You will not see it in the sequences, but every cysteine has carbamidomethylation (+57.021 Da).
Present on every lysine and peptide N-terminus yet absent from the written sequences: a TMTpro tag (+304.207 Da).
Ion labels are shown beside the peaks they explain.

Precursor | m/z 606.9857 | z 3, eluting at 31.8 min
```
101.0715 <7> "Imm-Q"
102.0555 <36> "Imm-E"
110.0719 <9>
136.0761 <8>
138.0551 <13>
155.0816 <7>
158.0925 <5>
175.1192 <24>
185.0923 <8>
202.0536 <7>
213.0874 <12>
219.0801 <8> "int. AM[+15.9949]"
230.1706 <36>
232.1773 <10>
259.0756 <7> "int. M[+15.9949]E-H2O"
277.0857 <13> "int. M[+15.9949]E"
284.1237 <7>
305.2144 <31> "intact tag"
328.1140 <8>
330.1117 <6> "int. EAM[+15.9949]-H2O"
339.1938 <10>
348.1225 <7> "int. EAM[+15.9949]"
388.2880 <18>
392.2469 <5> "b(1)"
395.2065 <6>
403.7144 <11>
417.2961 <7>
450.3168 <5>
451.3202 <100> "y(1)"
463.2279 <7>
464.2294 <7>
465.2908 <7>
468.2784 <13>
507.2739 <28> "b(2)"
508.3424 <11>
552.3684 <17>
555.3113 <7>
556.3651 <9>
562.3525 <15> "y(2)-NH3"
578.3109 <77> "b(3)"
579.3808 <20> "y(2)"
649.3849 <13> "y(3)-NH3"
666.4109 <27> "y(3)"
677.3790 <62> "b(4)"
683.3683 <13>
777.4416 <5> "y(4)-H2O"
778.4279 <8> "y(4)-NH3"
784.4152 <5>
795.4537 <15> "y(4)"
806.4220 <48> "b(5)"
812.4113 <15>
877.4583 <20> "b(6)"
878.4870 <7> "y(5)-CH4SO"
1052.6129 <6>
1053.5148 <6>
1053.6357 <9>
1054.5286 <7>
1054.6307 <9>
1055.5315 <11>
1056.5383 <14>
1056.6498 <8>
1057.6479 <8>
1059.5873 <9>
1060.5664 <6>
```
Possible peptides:
1. SDAVEAM[+15.9949]ESQK, high
PTMs: oxidation on M7
Calculated mass: 1817.9326 Da
Precursor mass error: +1.5 ppm
Cleavages seen: 10 of 10
Precursor neutral mass: 1817.935 Da
Order not fixed by the main ion series: none

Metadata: The sample comes from Arabidopsis thaliana. Recorded for this sample: material: seedlings; medium: MS solid medium. Proteolysis: trypsin. Precursors were fragmented using HCD; instrument: Q Exactive HF.